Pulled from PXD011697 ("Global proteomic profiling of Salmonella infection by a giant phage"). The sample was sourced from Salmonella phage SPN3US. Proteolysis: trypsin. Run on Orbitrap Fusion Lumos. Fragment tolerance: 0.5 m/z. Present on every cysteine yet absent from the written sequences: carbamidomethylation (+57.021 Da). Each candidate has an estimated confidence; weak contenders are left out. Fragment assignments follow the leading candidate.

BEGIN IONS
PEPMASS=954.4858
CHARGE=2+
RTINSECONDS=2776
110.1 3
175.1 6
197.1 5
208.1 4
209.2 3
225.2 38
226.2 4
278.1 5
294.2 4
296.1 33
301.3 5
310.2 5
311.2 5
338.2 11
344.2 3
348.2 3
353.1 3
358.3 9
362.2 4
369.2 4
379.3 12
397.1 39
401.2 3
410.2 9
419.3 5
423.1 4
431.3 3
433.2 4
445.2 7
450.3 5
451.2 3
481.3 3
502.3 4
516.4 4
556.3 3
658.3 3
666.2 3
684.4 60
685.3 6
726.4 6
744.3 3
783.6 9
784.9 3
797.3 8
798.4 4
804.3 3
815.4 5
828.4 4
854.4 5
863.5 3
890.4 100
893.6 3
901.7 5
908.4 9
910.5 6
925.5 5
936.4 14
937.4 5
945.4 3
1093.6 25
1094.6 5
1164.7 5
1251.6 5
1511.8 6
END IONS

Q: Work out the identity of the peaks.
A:
| m/z | ion |
|---|---|
| 301.3 | y3 |
| 358.3 | y4 |
| 445.2 | y5 |
| 516.4 | y6 |
| 684.4 | y8 |
| 783.6 | y9 |
| 854.4 | y10 |
| 925.5 | y11 |
| 1093.6 | y13 |
| 1164.7 | y14 |
| 1511.8 | y17 |
| 225.2 | b2 |
| 296.1 | b3 |
| 397.1 | b4 |
| 744.3 | b7 |
| 815.4 | b8 |
| 908.4 | y11-17 |
| 208.1 | b2-17 |
| 278.1 | b3-18 |
| 379.3 | b4-18 |
| 726.4 | b7-18 |
| 797.3 | b8-18 |
| 197.1 | a2 |
| 369.2 | a4 |
| 110.1 | immonium H |
| 685.3 | y8 isotope |
| 798.4 | b8-18 isotope |
| 1094.6 | y13 isotope |

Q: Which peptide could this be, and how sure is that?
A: SHATPYSAPAAAVPAASGGPK
Probability: 0.99
Close rivals: none found

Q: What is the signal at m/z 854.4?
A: At m/z 854.4 the ion is y10, which denotes the last 10 residues (AVPAASGGPK), charge 1+.

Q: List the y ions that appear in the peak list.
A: y3, y4, y5, y6, y8, y9, y10, y11, y13, y14 and y17.